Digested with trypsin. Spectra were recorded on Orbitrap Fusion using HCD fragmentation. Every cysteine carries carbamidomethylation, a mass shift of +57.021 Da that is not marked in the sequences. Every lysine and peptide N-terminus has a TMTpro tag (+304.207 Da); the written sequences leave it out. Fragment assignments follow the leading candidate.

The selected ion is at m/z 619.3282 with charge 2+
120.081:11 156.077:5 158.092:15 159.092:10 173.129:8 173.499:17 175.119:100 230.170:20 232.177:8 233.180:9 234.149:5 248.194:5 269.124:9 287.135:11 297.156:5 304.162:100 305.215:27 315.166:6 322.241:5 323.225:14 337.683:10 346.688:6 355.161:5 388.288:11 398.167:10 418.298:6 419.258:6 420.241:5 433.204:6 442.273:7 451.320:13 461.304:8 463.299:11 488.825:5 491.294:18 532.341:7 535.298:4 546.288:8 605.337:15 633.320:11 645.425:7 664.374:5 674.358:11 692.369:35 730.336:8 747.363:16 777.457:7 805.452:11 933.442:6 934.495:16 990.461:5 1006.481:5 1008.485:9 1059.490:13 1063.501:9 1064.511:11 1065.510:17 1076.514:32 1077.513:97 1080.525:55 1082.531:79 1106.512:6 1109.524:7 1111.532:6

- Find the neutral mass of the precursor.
  1236.642 Da, where the mass equals 2 times (m/z − 1.00728).

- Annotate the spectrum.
  y1 +R = 175.119, y2 +E = 304.162, y3 +E = 433.204, y4 +I = 546.288, y5 +S = 633.320, y6 +N = 747.363, b1 +W = 491.294, b2 +N = 605.337, b3 +S = 692.369, b4 +I = 805.452, b5 +E = 934.495, y1-NH3 = 158.092, y2-NH3 = 287.135, y6-NH3 = 730.336, b3-H2O = 674.358, a1 = 463.299, a3 = 664.374, a4 = 777.457, internal NSI-H2O = 297.156, internal NSI = 315.166, imm W = 159.092, whole tag = 305.215

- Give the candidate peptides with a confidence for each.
  WNSIEER, probability 99%

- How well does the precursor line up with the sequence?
  Error -0.4 ppm vs. calculated m/z 619.3284.